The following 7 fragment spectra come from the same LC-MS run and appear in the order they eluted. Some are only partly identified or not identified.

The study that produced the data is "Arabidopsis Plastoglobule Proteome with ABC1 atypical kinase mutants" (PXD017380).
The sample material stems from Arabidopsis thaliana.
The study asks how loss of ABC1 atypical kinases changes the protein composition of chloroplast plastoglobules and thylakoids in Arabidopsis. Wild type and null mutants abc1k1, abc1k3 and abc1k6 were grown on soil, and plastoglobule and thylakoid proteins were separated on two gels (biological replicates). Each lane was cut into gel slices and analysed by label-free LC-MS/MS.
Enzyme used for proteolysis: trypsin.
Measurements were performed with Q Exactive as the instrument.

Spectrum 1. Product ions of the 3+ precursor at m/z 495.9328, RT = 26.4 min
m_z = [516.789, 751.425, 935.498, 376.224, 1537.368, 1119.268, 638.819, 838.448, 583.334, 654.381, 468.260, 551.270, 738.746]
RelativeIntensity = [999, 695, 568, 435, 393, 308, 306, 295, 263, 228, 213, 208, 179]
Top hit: LPDAGPPSPATH[Carbamidomethyl]LR, probability 35%
Matched peaks:
- 516.789: y9^2
- 751.425: y6
- 935.498: y8
- 838.448: y7
- 583.334: y4
- 654.381: y5
- 468.260: y8^2

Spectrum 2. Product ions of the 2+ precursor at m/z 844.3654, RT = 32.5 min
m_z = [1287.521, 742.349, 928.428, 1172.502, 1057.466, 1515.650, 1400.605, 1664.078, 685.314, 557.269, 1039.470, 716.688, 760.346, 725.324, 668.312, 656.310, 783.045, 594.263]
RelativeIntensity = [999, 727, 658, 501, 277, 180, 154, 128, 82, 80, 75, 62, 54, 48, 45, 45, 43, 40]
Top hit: ATDIDDEWGQD[Dehydrated]GVER, probability 65%; alternatively ATDIDDEWGQDGVE[Dehydrated]R, probability 20%
The peaks do not settle the modification site.
Matched peaks, assuming the first:
- 1287.521: y11
- 742.349: y7
- 928.428: y8
- 1172.502: y10
- 1057.466: y9
- 1515.650: y13
- 1400.605: y12
- 685.314: y6
- 557.269: y5
- 1039.470: y9-18
- 725.324: y7-17
- 668.312: y6-17

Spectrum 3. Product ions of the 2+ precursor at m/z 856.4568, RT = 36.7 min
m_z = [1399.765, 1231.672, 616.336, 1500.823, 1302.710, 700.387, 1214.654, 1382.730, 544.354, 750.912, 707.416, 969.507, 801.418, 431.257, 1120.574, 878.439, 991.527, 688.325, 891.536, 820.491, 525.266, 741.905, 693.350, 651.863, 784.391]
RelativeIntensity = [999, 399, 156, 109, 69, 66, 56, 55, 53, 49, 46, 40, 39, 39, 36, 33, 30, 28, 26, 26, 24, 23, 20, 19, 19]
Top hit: no confident match

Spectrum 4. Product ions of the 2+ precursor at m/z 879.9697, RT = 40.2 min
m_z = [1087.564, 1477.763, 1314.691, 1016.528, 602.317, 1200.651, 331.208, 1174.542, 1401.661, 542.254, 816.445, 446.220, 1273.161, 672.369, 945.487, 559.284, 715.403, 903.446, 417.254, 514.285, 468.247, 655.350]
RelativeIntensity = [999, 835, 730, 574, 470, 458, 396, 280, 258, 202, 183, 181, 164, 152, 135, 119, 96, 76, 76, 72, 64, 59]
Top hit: PAIYNLAAETLGVDPSK, probability 98%
Matched peaks:
- 1087.564: y11
- 1477.763: y14
- 1314.691: y13
- 1016.528: y10
- 602.317: y6
- 1200.651: y12
- 542.254: b5-17
- 816.445: y8
- 446.220: y4
- 672.369: b6
- 945.487: y9
- 559.284: b5
- 715.403: y7
- 655.350: b6-17

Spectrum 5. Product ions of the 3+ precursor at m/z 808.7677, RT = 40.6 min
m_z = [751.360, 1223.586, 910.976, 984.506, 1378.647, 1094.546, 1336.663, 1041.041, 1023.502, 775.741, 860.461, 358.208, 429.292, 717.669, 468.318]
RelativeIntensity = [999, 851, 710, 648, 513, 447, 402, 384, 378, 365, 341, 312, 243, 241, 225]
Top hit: VPFLFTVK[Formyl]QLEASGKPESFSGK, probability 30%; alternatively VPFLFT[Formyl]VKQLEASGKPESFSGK, probability 5%
The peaks do not settle the modification site.
Matched peaks, assuming the first:
- 751.360: y7
- 1223.586: y12
- 910.976: y17^2
- 984.506: y18^2
- 1094.546: y11
- 1336.663: y13
- 1041.041: y19^2
- 1023.502: y10
- 775.741: y21^3
- 860.461: y16^2

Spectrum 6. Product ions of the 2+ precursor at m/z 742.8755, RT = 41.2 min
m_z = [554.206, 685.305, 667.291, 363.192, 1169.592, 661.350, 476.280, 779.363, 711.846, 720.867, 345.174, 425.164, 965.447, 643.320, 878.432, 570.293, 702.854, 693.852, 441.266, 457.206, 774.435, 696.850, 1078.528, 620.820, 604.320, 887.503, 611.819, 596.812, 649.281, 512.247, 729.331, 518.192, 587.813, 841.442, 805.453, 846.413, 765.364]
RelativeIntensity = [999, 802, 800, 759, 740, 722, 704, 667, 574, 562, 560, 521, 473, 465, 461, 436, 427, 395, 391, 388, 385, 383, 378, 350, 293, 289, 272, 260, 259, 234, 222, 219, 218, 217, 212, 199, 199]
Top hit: AEISELITQLESK plus an aluminium ion in place of three protons (+23.958 Da), site not determined, probability 90%
Matched peaks:
- 554.206: b5
- 667.291: b6
- 363.192: y3
- 476.280: y4
- 345.174: y3-18
- 425.164: b4
- 604.320: y5
- 649.281: b6-18

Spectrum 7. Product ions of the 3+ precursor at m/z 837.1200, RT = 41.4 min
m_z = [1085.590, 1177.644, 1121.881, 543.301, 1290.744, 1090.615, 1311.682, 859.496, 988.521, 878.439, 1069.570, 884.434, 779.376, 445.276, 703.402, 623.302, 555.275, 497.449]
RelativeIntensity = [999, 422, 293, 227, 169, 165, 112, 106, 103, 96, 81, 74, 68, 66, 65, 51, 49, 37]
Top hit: GVIGTPQLTDSIEIPESVEVLGQK, probability 90%
Matched peaks:
- 1085.590: y10
- 543.301: y10^2
- 1311.682: b13
- 859.496: y8
- 988.521: y9
- 1069.570: b11
- 445.276: y4